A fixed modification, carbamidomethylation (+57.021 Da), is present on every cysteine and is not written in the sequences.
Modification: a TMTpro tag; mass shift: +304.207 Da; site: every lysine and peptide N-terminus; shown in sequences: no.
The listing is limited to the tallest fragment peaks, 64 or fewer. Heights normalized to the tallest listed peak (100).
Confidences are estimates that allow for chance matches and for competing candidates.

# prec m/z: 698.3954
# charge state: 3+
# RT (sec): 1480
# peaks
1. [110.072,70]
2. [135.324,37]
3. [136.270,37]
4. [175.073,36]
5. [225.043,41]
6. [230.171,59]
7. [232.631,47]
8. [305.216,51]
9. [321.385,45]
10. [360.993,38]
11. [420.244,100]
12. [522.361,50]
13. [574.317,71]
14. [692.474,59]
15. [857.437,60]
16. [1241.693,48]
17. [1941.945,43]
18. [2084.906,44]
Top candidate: DPGPEGPPVGGHAVAK - 0.90
PTMs: only the fixed ones
Precursor mass error: +3.9 ppm
Explained intensity: 49%
Cleavages seen: 5 of 15
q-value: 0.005
Residues the ladder does not order: P2-G3, P4-G6, P7-H12, A13-V14, A15-K16
Fragment annotation:
110.07 Imm-H
305.22 whole tag
420.24 b(1)
522.36 y(2)
574.32 b(3)
692.47 y(4)
857.44 b(6)

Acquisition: Source organism: Mus musculus. Recorded for this sample: material: medial prefrontal cortex. Proteins were cut into peptides with trypsin. Source instrument: Orbitrap Fusion Lumos.